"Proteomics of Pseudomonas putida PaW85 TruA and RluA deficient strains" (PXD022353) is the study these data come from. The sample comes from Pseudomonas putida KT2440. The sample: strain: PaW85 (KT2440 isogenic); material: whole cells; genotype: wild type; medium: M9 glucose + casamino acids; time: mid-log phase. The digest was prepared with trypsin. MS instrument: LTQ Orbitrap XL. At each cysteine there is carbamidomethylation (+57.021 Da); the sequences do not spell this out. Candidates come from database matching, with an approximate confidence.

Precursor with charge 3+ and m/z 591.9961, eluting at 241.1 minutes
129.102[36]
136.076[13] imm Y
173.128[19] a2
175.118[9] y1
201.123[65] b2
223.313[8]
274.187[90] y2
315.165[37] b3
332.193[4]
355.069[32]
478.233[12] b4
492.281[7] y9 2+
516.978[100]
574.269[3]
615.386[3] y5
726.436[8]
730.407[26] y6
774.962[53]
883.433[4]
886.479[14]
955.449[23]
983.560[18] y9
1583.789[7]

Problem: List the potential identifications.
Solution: SLNYLSLPGVDLLDVR
Confidence: 99%
Other candidates: none close